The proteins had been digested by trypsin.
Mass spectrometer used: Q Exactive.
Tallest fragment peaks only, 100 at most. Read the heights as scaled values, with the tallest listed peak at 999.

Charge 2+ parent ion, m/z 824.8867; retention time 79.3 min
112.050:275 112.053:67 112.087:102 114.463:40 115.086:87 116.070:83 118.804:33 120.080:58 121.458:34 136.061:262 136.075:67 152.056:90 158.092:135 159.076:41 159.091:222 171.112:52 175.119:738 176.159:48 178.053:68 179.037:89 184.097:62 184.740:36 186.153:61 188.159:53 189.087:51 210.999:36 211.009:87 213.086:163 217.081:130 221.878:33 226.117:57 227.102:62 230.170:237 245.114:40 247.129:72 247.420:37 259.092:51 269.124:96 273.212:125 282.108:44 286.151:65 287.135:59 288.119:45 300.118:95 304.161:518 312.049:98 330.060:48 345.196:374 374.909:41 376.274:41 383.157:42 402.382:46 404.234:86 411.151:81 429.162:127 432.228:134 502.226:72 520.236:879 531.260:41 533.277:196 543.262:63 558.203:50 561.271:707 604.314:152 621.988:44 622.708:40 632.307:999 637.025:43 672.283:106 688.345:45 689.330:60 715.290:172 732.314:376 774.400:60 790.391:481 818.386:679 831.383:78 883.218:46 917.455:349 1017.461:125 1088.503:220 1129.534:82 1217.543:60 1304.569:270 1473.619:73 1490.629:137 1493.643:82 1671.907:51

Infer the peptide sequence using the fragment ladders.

From precursor m/z 824.8867 and charge 2+, the neutral mass comes to 1647.759 Da.

y-ion ladder, read starting at the C-terminus, from H2O plus a proton (19.018):
y1 175.119: +156.101 = R
y2 304.161: +129.042 = E
y4 520.236: +216.075 = perhaps D + T, or E + S (order unknown)
y6 732.314: +212.078 = perhaps D + P (order unknown)
y7 831.383: +99.069 = V
y8 1017.461: +186.078 = W
y9 1088.503: +71.042 = A
y10 1217.543: +129.040 = E
y11 1304.569: +87.026 = S
From the final y ion to the full peptide (MH+): 344.20 = D with the terminal +229.16

b ladder, read from the N-terminal end, beginning with a proton (1.007):
b1 345.196: +344.189 = D with the terminal +229.16
b2 432.228: +87.032 = S
b3 561.271: +129.043 = E
b4 632.307: +71.036 = A
b5 818.386: +186.079 = W
b6 917.455: +99.069 = V
b8 1129.534: +212.079 = perhaps D + P (order unknown)

Result: [TMT6plex]-DSEAWV{212.079}{216.075}ER, incomplete where a mass is shown.

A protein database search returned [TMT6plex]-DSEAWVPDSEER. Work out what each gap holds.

212.079: PD, 212.080 by calculation
216.075: SE, 216.075 by calculation
Peptide mass: 1647.758 Da (calculated).

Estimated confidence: almost certain
Fragment assignments:
  175.12 y1
  304.16 y2
  520.24 y4
  732.31 y6
  831.38 y7
  1017.46 y8
  1088.50 y9
  1217.54 y10
  1304.57 y11
  345.20 b1
  432.23 b2
  561.27 b3
  632.31 b4
  818.39 b5
  917.46 b6
  1129.53 b8
  158.09 y1-NH3
  286.15 y2-H2O
  287.14 y2-NH3
  502.23 y4-H2O
  715.29 y6-NH3
  543.26 b3-H2O
  404.23 a2
  533.28 a3
  604.31 a4
  790.39 a5
  189.09 internal SE-CO
  213.09 internal PD
  217.08 internal SE
  259.09 internal EE
  282.11 internal PDS-H2O
  288.12 internal SEA
  300.12 internal PDS
  429.16 internal PDSE
  558.20 internal PDSEE
  112.09 R-NH3 immonium
  159.09 W immonium
  230.17 tag ion